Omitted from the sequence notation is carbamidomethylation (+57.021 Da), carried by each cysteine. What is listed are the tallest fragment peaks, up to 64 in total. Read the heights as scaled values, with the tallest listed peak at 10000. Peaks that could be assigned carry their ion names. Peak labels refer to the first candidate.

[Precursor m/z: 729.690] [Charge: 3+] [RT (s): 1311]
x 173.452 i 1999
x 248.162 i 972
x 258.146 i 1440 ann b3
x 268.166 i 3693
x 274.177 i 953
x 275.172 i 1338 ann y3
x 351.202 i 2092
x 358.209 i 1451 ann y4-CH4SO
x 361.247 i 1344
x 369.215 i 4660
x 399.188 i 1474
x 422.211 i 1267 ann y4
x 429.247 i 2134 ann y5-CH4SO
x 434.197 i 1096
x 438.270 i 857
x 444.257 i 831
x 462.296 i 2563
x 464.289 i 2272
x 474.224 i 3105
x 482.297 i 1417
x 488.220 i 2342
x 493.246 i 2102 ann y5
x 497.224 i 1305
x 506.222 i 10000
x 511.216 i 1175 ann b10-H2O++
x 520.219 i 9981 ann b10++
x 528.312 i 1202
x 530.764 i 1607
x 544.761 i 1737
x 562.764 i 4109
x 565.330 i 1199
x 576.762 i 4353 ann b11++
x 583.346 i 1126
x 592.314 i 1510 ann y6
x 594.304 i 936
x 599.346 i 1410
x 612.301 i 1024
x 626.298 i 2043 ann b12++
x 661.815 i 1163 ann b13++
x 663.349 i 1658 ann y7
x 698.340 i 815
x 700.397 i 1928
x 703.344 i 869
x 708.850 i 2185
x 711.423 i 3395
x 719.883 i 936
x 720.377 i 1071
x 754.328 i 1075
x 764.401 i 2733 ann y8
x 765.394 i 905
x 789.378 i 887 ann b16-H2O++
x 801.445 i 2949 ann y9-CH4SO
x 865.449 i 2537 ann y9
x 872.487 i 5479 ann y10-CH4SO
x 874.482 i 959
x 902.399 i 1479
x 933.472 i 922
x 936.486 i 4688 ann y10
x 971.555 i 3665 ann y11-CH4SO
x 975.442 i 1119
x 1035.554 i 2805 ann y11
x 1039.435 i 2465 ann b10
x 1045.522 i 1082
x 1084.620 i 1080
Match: SGLSDHTM(+15.99)GHLVATTAVAM(+15.99)GAK
Estimated probability: 0.99
PTMs: oxidation on M8 and oxidation on M19
Chemical formula: C90H151N27O32S2
Explained intensity: 44%
Protein match: Pseudaminic acid synthase (pseI, D5RFF8)
Organism: Fusobacterium nucleatum
Precursor neutral mass: 2186.048 Da

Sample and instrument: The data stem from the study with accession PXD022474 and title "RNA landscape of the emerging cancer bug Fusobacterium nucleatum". This sample is of Fusobacterium nucleatum subsp. nucleatum ATCC 23726 origin. Enzyme used for proteolysis: trypsin. Mass spectrometer Orbitrap Fusion, fragmentation HCD.